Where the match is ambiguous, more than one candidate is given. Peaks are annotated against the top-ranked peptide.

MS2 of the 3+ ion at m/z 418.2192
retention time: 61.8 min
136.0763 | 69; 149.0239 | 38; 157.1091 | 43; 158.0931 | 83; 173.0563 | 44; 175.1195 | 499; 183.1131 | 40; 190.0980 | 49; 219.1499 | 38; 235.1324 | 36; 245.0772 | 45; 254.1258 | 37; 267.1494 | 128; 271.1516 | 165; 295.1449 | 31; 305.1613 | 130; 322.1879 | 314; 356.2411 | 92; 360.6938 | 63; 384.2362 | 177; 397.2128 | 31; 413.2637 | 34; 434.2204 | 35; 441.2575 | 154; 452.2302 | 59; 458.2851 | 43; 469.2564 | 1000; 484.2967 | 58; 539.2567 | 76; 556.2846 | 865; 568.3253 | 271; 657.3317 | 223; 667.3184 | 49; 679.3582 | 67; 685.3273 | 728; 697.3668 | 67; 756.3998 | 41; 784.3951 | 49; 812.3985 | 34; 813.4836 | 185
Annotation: 157.1091 = y1-H2O, 158.0931 = y1-NH3, 173.0563 = int. GD, 175.1195 = y1, 235.1324 = y3++, 245.0772 = int. DE, 254.1258 = b2-NH3, 267.1494 = int. FF-CO, 271.1516 = b2, 295.1449 = int. FF, 305.1613 = y2-NH3, 322.1879 = y2, 356.2411 = a3, 384.2362 = b3, 413.2637 = a4, 441.2575 = b4, 452.2302 = y3-NH3, 469.2564 = y3, 539.2567 = b5-NH3, 556.2846 = b5, 568.3253 = y4, 657.3317 = a6, 667.3184 = b6-H2O, 679.3582 = y5-H2O, 685.3273 = b6, 697.3668 = y5, 756.3998 = a7, 784.3951 = b7, 812.3985 = y6
Assignment: RNLGDEVFFR
Estimated confidence: 99%
Modifications: none
Elemental formula: C56H85N17O16
Monoisotopic mass: 1251.6360 Da
Precursor error: -0.2 ppm
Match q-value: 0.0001
Observed mass: 1251.636 Da
Order taken from the database: R1-N2

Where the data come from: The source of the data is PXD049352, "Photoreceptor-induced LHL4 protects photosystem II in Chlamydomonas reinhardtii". Derived from Chlamydomonas reinhardtii. Protein cleavage by trypsin. Measurements were performed with Orbitrap Exploris 480 as the instrument.